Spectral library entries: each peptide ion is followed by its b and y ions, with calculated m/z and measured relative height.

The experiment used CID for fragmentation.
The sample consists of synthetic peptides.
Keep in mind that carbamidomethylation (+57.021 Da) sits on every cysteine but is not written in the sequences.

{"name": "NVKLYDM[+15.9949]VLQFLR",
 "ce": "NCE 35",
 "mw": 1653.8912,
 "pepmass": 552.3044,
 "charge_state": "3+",
 "m_z": [175.119, 228.152, 282.169, 288.203, 338.711, 342.214, 388.245, 435.271, 440.715, 455.298, 461.763, 490.250, 519.276, 563.330, 600.808, 610.821, 618.361, 657.350, 676.414, 684.355, 733.388, 740.897, 775.482, 880.423, 979.492, 1092.576],
 "int": [6, 9, 6, 11, 26, 9, 9, 49, 31, 6, 11, 66, 6, 100, 6, 14, 6, 14, 77, 11, 9, 17, 14, 23, 29, 3],
 "ann": ["y1", "b4 2+", "y4 2+", "y2", "y5 2+", "b3", "y6 2+", "y3", "b7 2+", "b4", "y7 2+", "b8 2+", "y8 2+", "y4", "y9 2+", "b10 2+", "b5", "y10 2+", "y5", "b11 2+", "b6", "b12 2+", "y6", "b7", "b8", "b9"]}

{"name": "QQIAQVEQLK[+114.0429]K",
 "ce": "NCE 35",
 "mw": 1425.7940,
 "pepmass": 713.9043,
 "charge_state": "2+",
 "m_z": [257.124, 370.208, 380.222, 389.251, 429.756, 441.246, 493.785, 502.335, 529.304, 569.304, 585.846, 630.393, 640.852, 649.875, 668.373, 759.436, 797.415, 858.504, 925.474, 986.563, 1038.558, 1057.600, 1170.684, 1280.696, 1298.743],
 "int": [14, 16, 3, 34, 6, 17, 5, 33, 41, 13, 25, 47, 28, 31, 29, 100, 15, 74, 8, 48, 10, 57, 37, 24, 2],
 "ann": ["b2", "b3", "y5 2+", "y2", "y6 2+", "b4", "y7 2+", "y3", "y8 2+", "b5", "y9 2+", "y4", "b10 2+", "y10 2+", "b6", "y5", "b7", "y6", "b8", "y7", "b9", "y8", "y9", "b10", "y10"]}

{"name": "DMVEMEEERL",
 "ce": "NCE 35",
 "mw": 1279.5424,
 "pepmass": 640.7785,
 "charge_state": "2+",
 "m_z": [247.075, 288.203, 346.143, 403.689, 417.246, 468.211, 475.186, 517.745, 546.288, 575.231, 583.265, 606.226, 675.331, 735.269, 806.371, 864.311, 935.414, 993.354, 1034.482, 1149.455],
 "int": [21, 12, 18, 1, 12, 1, 19, 29, 21, 100, 3, 14, 29, 13, 39, 9, 59, 11, 24, 8],
 "ann": ["b2", "y2", "b3", "y6 2+", "y3", "y7 2+", "b4", "y8 2+", "y4", "b9 2+", "y9 2+", "b5", "y5", "b6", "y6", "b7", "y7", "b8", "y8", "b9"]}

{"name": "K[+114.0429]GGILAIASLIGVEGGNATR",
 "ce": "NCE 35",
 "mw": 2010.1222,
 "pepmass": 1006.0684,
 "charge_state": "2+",
 "m_z": [300.167, 347.204, 357.188, 461.247, 470.272, 518.268, 575.290, 576.361, 583.356, 654.393, 704.332, 718.927, 767.477, 775.949, 803.401, 832.970, 838.515, 860.422, 919.013, 925.547, 973.506, 1038.631, 1086.590, 1151.715, 1173.622, 1208.736, 1244.659, 1307.805, 1357.743, 1428.781, 1436.847, 1493.869, 1541.865, 1550.890, 1654.949, 1664.933, 1711.970, 1735.970, 1837.018],
 "int": [1, 1, 2, 2, 12, 4, 25, 5, 17, 23, 41, 1, 42, 1, 16, 1, 26, 100, 1, 11, 50, 28, 16, 63, 42, 8, 60, 23, 30, 29, 13, 1, 17, 1, 2, 2, 4, 2, 2],
 "ann": ["b2", "y3", "b3", "y4", "b4", "y5", "y6", "b11 2+", "b5", "b6", "y7", "b14 2+", "b7", "b16 2+", "y8", "b17 2+", "b8", "y9", "b19 2+", "b9", "y10", "b10", "y11", "b11", "y12", "b12", "y13", "b13", "y14", "y15", "b14", "b15", "y16", "b16", "y17", "b17", "y18", "b18", "b19"]}